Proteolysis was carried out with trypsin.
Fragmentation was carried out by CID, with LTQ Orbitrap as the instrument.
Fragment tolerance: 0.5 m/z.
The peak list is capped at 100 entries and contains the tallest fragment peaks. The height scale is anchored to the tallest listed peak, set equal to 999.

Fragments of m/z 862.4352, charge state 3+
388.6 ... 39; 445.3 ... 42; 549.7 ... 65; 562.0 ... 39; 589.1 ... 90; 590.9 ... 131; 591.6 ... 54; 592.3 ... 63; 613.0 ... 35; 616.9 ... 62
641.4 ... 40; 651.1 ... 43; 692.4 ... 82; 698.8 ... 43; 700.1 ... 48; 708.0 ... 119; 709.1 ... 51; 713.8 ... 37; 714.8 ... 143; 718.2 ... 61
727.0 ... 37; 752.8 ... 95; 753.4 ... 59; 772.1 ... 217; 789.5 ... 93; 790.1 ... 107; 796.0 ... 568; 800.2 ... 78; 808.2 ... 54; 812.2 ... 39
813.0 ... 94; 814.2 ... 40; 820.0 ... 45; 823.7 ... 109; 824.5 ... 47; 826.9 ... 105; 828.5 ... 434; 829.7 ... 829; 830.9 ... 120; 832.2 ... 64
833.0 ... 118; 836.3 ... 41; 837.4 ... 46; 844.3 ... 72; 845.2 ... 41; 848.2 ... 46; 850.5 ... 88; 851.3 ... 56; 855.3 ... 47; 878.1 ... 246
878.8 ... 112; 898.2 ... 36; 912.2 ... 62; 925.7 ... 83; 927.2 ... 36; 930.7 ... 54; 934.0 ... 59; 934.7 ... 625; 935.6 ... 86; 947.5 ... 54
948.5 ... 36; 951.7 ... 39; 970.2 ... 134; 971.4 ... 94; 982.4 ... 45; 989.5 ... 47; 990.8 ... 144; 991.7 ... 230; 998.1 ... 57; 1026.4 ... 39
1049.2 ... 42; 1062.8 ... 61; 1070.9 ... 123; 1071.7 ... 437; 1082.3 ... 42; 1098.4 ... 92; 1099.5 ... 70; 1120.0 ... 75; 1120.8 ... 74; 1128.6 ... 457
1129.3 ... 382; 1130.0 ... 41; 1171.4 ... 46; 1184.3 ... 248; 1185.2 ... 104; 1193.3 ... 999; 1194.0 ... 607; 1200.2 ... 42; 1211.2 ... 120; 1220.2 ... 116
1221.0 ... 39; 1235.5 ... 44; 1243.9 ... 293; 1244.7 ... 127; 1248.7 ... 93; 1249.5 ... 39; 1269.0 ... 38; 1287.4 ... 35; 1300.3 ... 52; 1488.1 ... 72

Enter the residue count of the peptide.
A total of 22 residues.

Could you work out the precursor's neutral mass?
The m/z less the proton mass (1.00728), all multiplied by 3, is 2584.284 Da.

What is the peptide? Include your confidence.
1. VTEDC[Carbamidomethyl]ILVLKNSDKDYTPAFEK	0.99

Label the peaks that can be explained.
  1193.3 y20 2+
  934.7 y16 2+
  796.0 y20 3+
  1128.6 y19 2+
  828.5 y14 2+
  1243.9 y21 2+
  878.1 y15 2+
  772.1 y13 2+
  990.8 y17 2+
  970.2 y8
  590.9 y5
  1070.9 y18 2+
  830.9 b7
  1220.2 b21 2+
  752.8 y19 3+
  813.0 b7-H2O
  971.4 y8 iso1
  1098.4 y9
  1099.5 y9 iso1
  912.2 b8-H2O
  808.2 b14 2+
  1300.3 y11
  1171.4 b10

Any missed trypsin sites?
Number missed: 2, directly after K10 and K14.